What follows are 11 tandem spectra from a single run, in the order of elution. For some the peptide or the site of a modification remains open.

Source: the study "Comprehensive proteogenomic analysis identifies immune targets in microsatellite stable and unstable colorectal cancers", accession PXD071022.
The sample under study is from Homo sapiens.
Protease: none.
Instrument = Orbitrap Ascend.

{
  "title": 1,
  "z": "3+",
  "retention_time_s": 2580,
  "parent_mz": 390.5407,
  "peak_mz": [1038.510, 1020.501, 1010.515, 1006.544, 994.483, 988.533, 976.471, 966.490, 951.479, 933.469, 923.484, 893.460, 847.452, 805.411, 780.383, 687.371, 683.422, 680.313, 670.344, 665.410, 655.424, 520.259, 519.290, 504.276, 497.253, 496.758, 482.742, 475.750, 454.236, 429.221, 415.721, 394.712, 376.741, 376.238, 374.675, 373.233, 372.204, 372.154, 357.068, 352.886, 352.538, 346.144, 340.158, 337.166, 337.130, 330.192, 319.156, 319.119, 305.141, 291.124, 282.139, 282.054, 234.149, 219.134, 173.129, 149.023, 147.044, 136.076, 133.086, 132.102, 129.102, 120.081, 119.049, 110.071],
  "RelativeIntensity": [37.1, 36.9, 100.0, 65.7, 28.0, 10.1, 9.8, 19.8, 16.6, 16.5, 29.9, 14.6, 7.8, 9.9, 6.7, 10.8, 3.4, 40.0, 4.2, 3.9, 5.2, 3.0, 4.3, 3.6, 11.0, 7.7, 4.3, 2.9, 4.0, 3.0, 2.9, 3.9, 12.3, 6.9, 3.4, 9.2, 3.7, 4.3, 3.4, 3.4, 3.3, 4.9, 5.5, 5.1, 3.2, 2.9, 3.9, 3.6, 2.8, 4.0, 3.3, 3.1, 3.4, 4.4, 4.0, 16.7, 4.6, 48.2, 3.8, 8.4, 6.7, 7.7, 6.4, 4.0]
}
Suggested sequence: YPRNRYTSL - moderate, 80%
Observed mass: 1168.600 Da
Peak annotations: 132.102 = y_1, 136.076 = imm Y, 219.134 = y_2, 670.344 = b_5-NH3, 687.371 = b_5, 923.484 = a_7, 933.469 = b_7-H2O, 951.479 = b_7, 988.533 = y_8-H2O, 1006.544 = y_8, 1010.515 = a_8, 1020.501 = b_8-H2O, 1038.510 = b_8

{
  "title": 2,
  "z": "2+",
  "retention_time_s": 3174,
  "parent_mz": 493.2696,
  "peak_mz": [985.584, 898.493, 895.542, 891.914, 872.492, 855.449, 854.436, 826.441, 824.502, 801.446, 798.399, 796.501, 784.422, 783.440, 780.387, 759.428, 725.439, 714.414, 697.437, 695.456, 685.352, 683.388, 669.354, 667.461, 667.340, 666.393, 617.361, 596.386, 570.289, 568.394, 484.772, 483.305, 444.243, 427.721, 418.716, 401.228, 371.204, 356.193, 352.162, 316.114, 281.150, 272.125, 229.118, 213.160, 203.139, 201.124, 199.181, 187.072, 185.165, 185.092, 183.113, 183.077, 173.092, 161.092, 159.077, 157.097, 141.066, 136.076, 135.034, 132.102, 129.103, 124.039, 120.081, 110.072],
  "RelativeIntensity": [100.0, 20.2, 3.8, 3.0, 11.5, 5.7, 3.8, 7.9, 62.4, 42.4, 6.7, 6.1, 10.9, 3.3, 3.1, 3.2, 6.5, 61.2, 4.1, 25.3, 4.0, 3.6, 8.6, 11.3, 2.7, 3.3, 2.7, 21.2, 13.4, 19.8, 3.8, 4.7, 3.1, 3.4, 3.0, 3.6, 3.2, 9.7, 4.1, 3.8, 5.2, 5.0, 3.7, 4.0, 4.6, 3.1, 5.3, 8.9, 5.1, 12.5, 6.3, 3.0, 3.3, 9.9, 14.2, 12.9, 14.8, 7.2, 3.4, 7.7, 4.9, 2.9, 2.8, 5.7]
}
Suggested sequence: SPSPERSLL - strong, 90%
Chemical formula: C42H72N12O15; Theoretical neutral mass: 984.5240 Da; Observed mass: 984.525 Da
Peak annotations: 132.102 = y_1, 157.097 = a_2, 185.092 = b_2, 272.125 = b_3, 401.228 = y_7++, 418.716 = b_8-H2O++, 427.721 = b_8++, 617.361 = y_5, 714.414 = y_6, 783.440 = y_7-H2O, 784.422 = y_7-NH3, 801.446 = y_7, 826.441 = a_8, 854.436 = b_8, 898.493 = y_8
Likely co-fragmented peptide: GEEVDVHSL/2 at m/z 492.74, with 187.072 = b_2, 316.114 = b_3, 356.193 = y_3, 570.289 = y_5, 669.354 = y_6, 798.399 = y_7

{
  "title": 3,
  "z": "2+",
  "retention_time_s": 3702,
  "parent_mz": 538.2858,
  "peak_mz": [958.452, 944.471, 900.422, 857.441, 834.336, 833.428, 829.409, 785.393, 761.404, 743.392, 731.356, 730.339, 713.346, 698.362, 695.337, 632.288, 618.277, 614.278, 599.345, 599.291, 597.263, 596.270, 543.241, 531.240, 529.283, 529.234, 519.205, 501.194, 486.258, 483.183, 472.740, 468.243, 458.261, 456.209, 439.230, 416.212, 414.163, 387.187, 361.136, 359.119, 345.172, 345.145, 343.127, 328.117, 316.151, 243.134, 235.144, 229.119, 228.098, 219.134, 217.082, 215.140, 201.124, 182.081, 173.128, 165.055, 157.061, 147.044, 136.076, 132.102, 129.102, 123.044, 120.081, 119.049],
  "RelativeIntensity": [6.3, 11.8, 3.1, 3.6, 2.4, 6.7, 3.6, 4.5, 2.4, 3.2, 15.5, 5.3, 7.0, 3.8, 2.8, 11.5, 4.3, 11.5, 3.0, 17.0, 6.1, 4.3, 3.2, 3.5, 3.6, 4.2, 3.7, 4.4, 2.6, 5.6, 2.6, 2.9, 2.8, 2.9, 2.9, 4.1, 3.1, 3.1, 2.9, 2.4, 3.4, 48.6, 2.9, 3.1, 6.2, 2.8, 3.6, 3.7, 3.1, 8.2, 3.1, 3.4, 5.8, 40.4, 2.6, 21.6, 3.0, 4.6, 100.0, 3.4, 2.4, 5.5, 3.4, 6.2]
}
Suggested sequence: KELDLSGNSL - strong, 90%
Chemical formula: C45H78N12O18; Theoretical neutral mass: 1074.5557 Da; Observed mass: 1074.557 Da
Peak annotations: 132.102 = y_1, 201.124 = y_2-H2O, 219.134 = y_2, 316.151 = y_3-NH3, 458.261 = a_4, 468.243 = b_4-H2O, 472.740 = b_9++, 486.258 = b_4, 529.283 = precursor-H2O++, 599.345 = b_5, 743.392 = b_7, 857.441 = b_8, 944.471 = b_9

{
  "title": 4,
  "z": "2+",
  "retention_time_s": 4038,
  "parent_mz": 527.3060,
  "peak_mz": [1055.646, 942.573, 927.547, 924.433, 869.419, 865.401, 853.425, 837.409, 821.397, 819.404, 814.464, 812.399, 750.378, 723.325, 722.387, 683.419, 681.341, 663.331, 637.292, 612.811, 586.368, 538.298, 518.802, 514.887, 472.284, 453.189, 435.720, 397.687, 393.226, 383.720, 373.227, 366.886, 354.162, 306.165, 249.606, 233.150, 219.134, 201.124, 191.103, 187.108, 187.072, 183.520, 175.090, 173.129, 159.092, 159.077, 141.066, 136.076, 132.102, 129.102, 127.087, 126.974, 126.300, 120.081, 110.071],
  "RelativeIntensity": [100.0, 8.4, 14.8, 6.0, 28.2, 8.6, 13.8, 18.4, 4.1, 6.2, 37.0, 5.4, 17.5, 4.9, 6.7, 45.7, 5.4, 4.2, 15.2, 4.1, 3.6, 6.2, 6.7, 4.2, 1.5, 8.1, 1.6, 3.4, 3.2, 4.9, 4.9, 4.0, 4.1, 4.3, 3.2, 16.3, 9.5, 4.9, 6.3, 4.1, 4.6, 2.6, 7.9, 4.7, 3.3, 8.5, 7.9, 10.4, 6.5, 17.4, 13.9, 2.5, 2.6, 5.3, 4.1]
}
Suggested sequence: no confident match
Observed mass: 1052.597 Da

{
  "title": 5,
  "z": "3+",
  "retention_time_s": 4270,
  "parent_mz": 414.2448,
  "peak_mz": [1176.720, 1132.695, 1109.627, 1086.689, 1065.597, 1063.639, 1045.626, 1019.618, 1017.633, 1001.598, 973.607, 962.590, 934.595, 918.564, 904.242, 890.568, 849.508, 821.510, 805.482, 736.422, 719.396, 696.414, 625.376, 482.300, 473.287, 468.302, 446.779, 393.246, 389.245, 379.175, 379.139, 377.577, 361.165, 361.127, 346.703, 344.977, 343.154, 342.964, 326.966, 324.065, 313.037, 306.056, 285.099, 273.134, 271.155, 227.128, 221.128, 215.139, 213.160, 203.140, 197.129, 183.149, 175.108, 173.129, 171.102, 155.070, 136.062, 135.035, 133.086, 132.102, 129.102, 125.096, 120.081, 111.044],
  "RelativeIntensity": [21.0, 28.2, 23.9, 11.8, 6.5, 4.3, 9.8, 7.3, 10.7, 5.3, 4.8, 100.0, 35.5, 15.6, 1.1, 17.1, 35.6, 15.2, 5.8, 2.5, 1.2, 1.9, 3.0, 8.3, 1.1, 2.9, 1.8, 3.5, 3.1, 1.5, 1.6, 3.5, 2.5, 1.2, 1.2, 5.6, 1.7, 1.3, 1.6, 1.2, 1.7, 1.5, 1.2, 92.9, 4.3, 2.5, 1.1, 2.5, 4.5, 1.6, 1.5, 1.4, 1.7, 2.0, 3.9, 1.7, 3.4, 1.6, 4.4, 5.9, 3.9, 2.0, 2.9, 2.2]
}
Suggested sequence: TPRRPAGLLM(+15.99)L - moderate, 70%
Observed mass: 1239.713 Da
Peak annotations: 132.102 = y_1, 215.139 = y_2-CH4SO, 473.287 = b_9-NH3++, 719.396 = b_7-NH3, 736.422 = b_7, 821.510 = a_8, 849.508 = b_8, 934.595 = a_9, 962.590 = b_9, 1045.626 = b_10-CH4SO, 1109.627 = b_10

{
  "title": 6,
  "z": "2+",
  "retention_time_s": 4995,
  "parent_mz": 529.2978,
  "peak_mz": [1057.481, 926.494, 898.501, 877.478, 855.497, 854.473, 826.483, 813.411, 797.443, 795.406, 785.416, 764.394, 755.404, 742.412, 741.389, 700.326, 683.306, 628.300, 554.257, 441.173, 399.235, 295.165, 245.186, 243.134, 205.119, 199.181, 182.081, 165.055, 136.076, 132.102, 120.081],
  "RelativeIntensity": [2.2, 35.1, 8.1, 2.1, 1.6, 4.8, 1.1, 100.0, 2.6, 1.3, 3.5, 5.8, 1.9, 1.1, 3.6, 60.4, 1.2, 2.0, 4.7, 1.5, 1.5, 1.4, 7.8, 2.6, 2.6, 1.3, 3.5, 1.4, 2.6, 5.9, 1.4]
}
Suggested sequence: REIEGDLLL - strong, 90%
Chemical formula: C46H80N12O16; Theoretical neutral mass: 1056.5815 Da; Observed mass: 1056.581 Da
Peak annotations: 132.102 = y_1, 243.134 = internal EI, 245.186 = y_2, 399.235 = b_3, 683.306 = b_6-NH3, 700.326 = b_6, 785.416 = a_7, 795.406 = b_7-H2O, 813.411 = b_7, 898.501 = a_8, 926.494 = b_8

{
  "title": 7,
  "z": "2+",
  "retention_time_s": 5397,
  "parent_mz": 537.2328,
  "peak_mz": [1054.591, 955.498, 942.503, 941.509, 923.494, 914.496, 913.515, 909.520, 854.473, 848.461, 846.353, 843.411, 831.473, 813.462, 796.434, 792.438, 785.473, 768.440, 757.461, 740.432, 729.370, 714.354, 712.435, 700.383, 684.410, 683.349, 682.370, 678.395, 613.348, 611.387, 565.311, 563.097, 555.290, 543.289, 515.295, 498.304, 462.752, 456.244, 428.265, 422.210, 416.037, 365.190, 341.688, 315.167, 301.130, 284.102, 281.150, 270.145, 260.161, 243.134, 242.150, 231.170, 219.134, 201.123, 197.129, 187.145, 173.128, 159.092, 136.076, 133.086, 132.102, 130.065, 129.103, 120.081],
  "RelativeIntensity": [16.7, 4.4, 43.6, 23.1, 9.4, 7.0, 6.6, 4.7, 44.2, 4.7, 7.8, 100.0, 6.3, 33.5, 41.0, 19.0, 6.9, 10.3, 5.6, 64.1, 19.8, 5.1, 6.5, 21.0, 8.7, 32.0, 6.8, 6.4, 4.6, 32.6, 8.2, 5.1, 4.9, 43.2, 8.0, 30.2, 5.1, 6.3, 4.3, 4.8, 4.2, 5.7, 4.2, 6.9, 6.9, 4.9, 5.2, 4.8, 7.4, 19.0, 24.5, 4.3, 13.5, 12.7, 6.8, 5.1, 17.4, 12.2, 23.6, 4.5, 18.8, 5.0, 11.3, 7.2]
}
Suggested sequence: not identified
Observed mass: 1072.451 Da

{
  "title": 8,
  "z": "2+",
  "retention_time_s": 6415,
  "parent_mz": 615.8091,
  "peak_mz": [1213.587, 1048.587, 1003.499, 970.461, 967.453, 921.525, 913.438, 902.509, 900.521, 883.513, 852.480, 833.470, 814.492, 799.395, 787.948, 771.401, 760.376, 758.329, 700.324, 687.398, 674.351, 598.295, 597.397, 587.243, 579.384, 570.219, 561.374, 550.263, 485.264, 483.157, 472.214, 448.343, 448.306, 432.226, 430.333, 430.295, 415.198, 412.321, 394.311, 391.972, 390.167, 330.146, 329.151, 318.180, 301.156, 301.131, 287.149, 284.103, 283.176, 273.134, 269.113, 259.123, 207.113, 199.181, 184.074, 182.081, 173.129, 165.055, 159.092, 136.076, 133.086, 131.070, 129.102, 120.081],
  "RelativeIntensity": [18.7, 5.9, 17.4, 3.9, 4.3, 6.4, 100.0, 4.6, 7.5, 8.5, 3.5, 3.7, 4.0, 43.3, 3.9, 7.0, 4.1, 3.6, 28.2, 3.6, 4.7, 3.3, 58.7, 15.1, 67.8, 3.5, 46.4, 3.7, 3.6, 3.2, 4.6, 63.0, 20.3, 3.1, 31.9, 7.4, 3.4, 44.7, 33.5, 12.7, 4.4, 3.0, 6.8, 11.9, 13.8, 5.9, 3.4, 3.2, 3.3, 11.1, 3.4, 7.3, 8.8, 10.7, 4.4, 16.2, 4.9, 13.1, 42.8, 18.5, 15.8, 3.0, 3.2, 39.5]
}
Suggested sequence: READDIVNWL - very strong, 98%
Chemical formula: C54H83N15O18; Theoretical neutral mass: 1229.6041 Da; Observed mass: 1229.604 Da
Peak annotations: 159.092 = imm W, 318.180 = y_2, 415.198 = y_3-NH3, 432.226 = y_3, 472.214 = b_4, 550.263 = b_9++, 570.219 = b_5-NH3, 587.243 = b_5, 700.324 = b_6, 771.401 = a_7, 799.395 = b_7, 913.438 = b_8

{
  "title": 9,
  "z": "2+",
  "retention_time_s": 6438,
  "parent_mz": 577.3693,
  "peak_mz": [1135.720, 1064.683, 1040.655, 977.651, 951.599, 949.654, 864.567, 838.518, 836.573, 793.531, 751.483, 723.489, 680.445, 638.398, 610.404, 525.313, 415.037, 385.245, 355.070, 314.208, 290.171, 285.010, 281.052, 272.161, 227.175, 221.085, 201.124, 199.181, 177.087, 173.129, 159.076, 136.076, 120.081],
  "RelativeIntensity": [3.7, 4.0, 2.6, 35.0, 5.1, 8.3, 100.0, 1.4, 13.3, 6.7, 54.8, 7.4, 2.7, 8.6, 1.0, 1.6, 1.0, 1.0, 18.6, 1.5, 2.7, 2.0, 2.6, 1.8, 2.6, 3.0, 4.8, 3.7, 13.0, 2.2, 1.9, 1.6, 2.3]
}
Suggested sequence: LPRSLAILSLA - strong, 95%
Chemical formula: C53H96N14O14; Theoretical neutral mass: 1152.7230 Da; Observed mass: 1152.724 Da
Peak annotations: 173.129 = internal SL-CO, 199.181 = internal IL-CO, 201.124 = internal SL, 227.175 = internal IL, 272.161 = y_3-H2O, 290.171 = y_3, 314.208 = internal ILS, 385.245 = y_4-H2O, 525.313 = internal PRSLA, 610.404 = a_6, 638.398 = b_6, 723.489 = a_7, 751.483 = b_7, 836.573 = a_8, 864.567 = b_8, 951.599 = b_9, 1040.655 = y_10, 1064.683 = b_10

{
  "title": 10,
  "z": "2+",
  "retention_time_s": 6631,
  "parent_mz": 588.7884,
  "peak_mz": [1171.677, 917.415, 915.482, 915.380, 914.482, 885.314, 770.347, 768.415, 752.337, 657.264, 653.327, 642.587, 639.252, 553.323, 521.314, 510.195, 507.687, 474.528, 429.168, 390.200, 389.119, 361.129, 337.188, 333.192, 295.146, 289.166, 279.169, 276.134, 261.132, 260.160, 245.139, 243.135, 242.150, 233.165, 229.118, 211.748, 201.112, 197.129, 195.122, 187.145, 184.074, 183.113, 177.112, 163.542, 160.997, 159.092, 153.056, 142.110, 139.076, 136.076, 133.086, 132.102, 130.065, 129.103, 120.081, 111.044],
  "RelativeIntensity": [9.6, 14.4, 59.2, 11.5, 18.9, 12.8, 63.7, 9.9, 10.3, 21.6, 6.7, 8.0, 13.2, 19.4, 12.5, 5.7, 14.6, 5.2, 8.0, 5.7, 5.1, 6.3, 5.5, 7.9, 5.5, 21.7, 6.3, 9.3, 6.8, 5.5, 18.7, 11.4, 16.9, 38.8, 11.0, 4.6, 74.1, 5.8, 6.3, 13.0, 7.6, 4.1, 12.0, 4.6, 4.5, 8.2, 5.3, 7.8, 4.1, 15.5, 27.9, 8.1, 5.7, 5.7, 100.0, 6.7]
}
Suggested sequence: EEHNFLFQL - strong, 95%
Chemical formula: C55H77N13O16; Theoretical neutral mass: 1175.5611 Da; Observed mass: 1175.562 Da
Peak annotations: 120.081 = imm F, 132.102 = y_1, 242.150 = y_2-H2O, 243.135 = y_2-NH3, 260.160 = y_2, 390.200 = y_3-NH3, 510.195 = b_4, 639.252 = b_5-H2O, 657.264 = b_5, 752.337 = b_6-H2O, 770.347 = b_6, 917.415 = b_7

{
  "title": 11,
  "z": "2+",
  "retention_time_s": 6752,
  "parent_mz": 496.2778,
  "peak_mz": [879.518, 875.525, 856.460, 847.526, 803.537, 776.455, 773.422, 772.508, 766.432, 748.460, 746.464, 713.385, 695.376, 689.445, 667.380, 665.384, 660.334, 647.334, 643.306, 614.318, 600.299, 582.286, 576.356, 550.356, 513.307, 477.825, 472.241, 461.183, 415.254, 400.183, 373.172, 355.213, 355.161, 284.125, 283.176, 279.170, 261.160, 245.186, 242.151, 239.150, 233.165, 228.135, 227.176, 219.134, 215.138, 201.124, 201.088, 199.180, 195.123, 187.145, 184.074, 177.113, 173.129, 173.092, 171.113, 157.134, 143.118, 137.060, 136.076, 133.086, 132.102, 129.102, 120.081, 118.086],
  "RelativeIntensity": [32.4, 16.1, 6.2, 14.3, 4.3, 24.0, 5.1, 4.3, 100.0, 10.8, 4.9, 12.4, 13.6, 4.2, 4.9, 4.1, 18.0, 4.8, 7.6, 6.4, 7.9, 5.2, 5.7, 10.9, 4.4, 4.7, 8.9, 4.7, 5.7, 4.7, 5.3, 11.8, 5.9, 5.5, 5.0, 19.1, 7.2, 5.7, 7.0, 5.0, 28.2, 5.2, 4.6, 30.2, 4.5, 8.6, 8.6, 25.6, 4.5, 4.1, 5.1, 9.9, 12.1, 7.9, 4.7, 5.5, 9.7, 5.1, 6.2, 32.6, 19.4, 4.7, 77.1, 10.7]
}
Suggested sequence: not identified
Observed mass: 990.541 Da